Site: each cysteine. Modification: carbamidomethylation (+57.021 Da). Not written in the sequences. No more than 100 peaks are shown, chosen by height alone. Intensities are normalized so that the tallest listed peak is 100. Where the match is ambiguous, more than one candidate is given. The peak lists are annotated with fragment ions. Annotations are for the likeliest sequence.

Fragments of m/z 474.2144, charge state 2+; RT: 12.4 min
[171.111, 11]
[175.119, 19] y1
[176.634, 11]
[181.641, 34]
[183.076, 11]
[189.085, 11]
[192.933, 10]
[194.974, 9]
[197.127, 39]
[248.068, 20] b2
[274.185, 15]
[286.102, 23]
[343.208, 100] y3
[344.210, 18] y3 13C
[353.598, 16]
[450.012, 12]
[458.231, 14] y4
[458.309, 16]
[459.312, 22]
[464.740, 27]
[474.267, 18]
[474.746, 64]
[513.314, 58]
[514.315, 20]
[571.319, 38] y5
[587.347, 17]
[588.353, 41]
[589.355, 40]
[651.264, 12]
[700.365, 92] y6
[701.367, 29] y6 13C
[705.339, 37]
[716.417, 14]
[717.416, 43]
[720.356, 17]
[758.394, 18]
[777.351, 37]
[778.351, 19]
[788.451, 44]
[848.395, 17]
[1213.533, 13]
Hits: {"SCELDPAR": "99%"}
Calculated mass: 946.4178 Da
Precursor error: -3.8 ppm
Explained intensity: 29%
Precursor neutral mass: 946.414 Da
Order taken from the database: S1-C2, P6-A7

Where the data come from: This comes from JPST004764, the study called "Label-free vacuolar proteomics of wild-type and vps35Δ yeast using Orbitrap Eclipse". Origin (species): Saccharomyces cerevisiae. Recorded for this sample: strain: BY4741; material: isolated vacuoles; genotype: vps35 deletion; time: stationary phase. Proteolytic enzyme: trypsin. Instrument: Orbitrap Eclipse; fragmentation: HCD.